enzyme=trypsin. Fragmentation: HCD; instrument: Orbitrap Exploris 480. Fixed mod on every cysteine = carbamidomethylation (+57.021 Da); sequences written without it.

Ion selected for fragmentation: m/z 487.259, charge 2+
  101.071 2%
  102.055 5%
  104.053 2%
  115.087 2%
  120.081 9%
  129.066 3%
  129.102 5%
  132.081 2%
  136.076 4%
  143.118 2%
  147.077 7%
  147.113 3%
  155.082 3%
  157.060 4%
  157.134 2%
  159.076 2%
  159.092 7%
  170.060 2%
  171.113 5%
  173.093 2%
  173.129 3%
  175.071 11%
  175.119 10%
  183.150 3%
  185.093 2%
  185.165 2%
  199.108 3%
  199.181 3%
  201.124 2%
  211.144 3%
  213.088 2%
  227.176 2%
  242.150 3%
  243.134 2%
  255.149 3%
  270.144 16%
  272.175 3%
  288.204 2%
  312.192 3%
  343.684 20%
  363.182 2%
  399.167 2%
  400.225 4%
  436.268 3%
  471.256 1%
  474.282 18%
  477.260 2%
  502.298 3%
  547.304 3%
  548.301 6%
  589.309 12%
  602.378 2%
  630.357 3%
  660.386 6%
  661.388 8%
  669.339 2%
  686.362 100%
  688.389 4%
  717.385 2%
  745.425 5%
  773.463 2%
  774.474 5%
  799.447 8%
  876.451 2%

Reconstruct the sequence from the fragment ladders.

The neutral mass is 972.503 Da for the 2+ precursor at m/z 487.259.

Stepping through the y ions from the C-terminus, beginning from water plus a proton (19.018):
y1 175.119: +156.101 = R
y2 288.204: +113.085 = L/I
y3 474.282: +186.078 = W
y4 589.309: +115.027 = D
y5 686.362: +97.053 = P
y6 799.447: +113.085 = L/I
What remains between the final y ion and the whole peptide (MH+)? 174.06 = perhaps S + S

Together the steps give [gap 174.06]LPDWLR, with each open stretch written as its mass. Leu and Ile weigh the same, so both are written L.

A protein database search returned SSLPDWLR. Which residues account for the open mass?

SS weighs 174.064, for the gap of 174.06.
Calculated mass 972.503 Da; observed 972.503 Da.

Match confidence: 99%
Ions assigned: 175.119 y1, 288.204 y2, 474.282 y3, 589.309 y4, 686.362 y5, 343.684 y5^2, 799.447 y6, 400.225 y6^2, 175.071 b2, 669.339 y5-NH3, 157.060 b2-H2O, 270.144 b3-H2O, 147.077 a2, 173.129 internal-SL-CO, 183.150 internal-LP-CO, 185.093 internal-PD-CO, 201.124 internal-SL, 211.144 internal-LP, 213.088 internal-PD, 399.167 internal-PDW, 159.092 immonium W
Looks chimeric with: TPLLALGMR, charge 2, m/z 486.29; its peaks: 199.108 b2, 312.192 b3, 363.182 y3, 547.304 y5, 660.386 y6